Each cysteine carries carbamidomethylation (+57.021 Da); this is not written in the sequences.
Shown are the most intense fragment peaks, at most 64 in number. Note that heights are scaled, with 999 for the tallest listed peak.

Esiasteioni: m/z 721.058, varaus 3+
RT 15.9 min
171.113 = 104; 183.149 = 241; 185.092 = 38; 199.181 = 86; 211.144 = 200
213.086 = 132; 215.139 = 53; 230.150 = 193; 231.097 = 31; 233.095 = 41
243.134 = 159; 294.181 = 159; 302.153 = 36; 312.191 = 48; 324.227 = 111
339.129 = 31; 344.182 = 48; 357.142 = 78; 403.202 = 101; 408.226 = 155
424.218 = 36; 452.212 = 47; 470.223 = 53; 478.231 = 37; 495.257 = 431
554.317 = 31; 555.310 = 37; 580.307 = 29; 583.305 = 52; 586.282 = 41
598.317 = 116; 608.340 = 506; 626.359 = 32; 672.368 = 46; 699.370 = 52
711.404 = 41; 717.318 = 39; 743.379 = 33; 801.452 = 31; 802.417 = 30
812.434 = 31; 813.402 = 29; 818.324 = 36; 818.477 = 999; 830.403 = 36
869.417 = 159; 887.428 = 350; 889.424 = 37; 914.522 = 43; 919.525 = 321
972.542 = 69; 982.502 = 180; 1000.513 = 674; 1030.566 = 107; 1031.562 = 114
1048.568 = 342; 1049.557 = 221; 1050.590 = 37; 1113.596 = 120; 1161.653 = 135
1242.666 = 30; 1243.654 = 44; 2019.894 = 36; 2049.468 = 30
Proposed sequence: GLMTKPDGSIIETPIISNFK 99%
Mods: none
Chemical formula: C97H161N23O30S
Share of listed intensity explained: 83%
Cleavages seen: 13 of 19
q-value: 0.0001
From protein: Bifunctional DNA-directed RNA polymerase subunit beta-beta' (rpoBC, O25806)
Protein positions: 2110-2129
Protein's organism: Helicobacter pylori
Measured neutral mass: 2160.152 Da
Fragment ions: {"y(2) +FK": 294.181, "y(3) +N": 408.226, "y(4) +S": 495.257, "y(5) +I": 608.340, "y(7) +PI": 818.477, "y(8) +T": 919.525, "y(9) +E": 1048.568, "y(10) +I": 1161.653, "b(2) +GL": 171.113, "b(3) +M": 302.153, "b(4) +T": 403.202, "b(7) +KPD": 743.379, "b(9) +GS": 887.428, "b(10) +I": 1000.513, "b(11) +I": 1113.596, "y(4)-NH3": 478.231, "y(7)-NH3": 801.452, "y(9)-H2O": 1030.566, "b(9)-H2O": 869.417, "b(10)-H2O": 982.502, "PI-CO internal": 183.149, "PD-CO internal": 185.092, "PI internal": 211.144, "PD internal": 213.086, "IE-CO internal": 215.139, "TK internal": 230.150, "ET internal": 231.097, "MT internal": 233.095, "IE internal": 243.134, "TPI internal": 312.191, "PII internal": 324.227, "IET internal": 344.182, "PDGS internal": 357.142, "PDGSI internal": 470.223, "PDGSII internal": 583.305, "PIISNF internal": 672.368, "y(9)-H2O iso1": 1031.562}

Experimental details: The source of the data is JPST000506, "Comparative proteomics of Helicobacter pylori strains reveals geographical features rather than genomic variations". Protease used: trypsin.